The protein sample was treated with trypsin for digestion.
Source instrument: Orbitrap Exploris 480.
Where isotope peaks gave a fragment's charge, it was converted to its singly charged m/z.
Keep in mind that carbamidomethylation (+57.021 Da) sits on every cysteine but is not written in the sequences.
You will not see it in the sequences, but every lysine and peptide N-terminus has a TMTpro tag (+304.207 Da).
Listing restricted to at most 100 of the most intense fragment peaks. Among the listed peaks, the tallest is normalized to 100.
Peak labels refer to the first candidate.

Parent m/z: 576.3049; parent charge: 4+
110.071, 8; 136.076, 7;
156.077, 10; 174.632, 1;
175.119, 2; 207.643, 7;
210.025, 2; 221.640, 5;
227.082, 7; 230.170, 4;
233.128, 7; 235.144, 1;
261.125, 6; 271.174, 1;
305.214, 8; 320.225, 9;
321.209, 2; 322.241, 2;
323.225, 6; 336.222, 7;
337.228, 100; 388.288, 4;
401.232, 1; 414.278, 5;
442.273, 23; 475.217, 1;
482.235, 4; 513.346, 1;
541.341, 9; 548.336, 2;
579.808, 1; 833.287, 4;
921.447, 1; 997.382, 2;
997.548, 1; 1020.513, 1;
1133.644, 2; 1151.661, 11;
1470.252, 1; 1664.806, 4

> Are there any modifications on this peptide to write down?
No modifications to list.

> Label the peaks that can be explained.
442.273,b1
156.077,y1
541.341,b2
305.214,whole tag
110.071,imm. H
136.076,imm. Y
414.278,a1
221.640,b1^2+
1664.806,y11
482.235,y4
271.174,b2^2+
513.346,a2
475.217,int(PYVD)
401.232,b4^2+
997.548,b6-H2O
579.808,y7^2+

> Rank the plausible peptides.
HVPYVDEEDKPTQH, 0.99

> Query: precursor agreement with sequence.
The mass error is +0.8 ppm, as the calculated m/z is 576.3044.

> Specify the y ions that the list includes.
y1, y4, y7 and y11.

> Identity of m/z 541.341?
Ion: b2. m/z: 541.341. Corresponds to the first 2 residues (HV), charge 1+.

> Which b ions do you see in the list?
b1, b2 and b4.